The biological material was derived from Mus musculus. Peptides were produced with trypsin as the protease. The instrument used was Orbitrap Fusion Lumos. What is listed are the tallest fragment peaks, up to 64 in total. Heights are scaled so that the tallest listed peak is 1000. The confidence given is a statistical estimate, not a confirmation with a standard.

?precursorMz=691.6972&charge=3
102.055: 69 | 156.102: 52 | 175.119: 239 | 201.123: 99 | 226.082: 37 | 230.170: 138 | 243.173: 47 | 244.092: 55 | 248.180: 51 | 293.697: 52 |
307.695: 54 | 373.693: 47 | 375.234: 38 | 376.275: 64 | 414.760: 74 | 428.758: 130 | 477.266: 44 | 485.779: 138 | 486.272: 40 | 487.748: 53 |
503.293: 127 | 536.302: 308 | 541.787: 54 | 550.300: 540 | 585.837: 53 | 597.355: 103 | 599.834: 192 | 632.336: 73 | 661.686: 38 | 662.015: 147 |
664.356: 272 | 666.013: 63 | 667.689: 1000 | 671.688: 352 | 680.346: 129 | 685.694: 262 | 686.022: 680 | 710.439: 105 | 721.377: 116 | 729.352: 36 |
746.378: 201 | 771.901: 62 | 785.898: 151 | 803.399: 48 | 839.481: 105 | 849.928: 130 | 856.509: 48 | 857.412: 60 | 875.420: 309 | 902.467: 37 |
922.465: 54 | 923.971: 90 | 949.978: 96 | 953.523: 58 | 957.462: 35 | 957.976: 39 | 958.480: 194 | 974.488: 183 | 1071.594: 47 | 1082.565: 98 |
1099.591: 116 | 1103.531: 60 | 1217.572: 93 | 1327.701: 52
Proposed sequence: (+229.16)-VRELENEVENEQK(+72.02)R (confidence 0.75)
Precursor neutral mass: 2072.070 Da
Annotation: 102.055 -> imm. E; 175.119 -> y1; 226.082 -> int EN-H2O; 230.170 -> tag ion; 243.173 -> b2^2; 244.092 -> int EN; 307.695 -> b3^2; 373.693 -> y5^2; 375.234 -> y2; 428.758 -> b5^2; 477.266 -> b6-NH3^2; 485.779 -> b6^2; 487.748 -> y7^2; 503.293 -> y3; 541.787 -> b7-NH3^2; 550.300 -> b7^2; 597.355 -> b3-NH3; 599.834 -> b8^2; 632.336 -> y4; 664.356 -> b9^2; 685.694 -> p-H2O^3; 686.022 -> p-NH3^3; 710.439 -> b4-NH3; 721.377 -> b10^2; 729.352 -> y5-NH3; 746.378 -> y5; 785.898 -> b11^2; 839.481 -> b5-NH3; 849.928 -> b12^2; 856.509 -> b5; 857.412 -> y6-H2O; 875.420 -> y6; 949.978 -> b13^2; 953.523 -> b6-NH3; 957.462 -> y7-NH3; 974.488 -> y7; 1071.594 -> a7; 1082.565 -> b7-NH3; 1099.591 -> b7; 1103.531 -> y8; 1217.572 -> y9; 1327.701 -> b9